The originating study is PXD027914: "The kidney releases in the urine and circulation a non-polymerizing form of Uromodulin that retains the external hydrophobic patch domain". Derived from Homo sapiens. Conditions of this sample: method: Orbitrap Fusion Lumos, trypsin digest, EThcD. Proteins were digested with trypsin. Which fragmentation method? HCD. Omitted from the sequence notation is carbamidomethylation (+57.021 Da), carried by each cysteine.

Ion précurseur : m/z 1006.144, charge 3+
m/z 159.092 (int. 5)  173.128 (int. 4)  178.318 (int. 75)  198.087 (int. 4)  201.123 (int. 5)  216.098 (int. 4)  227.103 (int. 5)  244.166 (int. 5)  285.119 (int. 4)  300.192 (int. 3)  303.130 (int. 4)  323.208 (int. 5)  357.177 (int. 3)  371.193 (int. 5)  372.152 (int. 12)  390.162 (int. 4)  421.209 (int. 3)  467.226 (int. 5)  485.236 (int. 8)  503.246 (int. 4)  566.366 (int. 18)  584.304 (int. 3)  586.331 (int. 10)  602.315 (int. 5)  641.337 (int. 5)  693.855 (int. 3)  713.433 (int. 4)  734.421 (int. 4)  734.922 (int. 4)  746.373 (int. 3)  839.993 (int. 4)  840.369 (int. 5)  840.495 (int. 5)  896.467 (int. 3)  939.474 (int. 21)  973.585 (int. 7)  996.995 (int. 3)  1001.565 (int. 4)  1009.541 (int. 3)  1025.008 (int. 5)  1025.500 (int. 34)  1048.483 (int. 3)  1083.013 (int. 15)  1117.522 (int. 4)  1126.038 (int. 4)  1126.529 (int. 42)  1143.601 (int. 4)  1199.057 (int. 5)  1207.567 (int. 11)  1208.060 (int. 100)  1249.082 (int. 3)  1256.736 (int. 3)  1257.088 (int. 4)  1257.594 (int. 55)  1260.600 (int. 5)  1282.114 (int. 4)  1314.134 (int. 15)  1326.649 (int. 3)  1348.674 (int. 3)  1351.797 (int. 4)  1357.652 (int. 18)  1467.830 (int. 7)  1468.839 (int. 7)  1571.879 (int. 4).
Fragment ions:
641.337,y6+
693.855,y11++
939.474,y15++
996.995,y16++
1025.500,y17++
1083.013,y18++
1126.529,y19++
1208.060,y20++
1257.594,y21++
1314.134,y22++
1357.652,y23++
303.130,b3+
390.162,b4+
503.246,b5+
602.315,b6+
1117.522,y19-H2O++
1199.057,y20-H2O++
1249.082,y21-NH3++
285.119,b3-H2O+
372.152,b4-H2O+
485.236,b5-H2O+
584.304,b6-H2O+
173.128,int(SL-CO)
198.087,int(SQ-H2O)
201.123,int(SL)
216.098,int(SQ)
300.192,int(SLV)
467.226,int(PGQSP)
159.092,imm. W
Peptide: SSQSLVYSDGN[Deamidated]TYLNWFQQRPGQSPR
Est. probability: 85%
Mods: deamidation on N11; Molecular formula: C132H194N38O44; Monoisotopic mass: 3015.4111 Da; Explained intensity: 62%; Backbone bonds with an ion: 11 of 25; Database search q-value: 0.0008; Observed mass: 3015.410 Da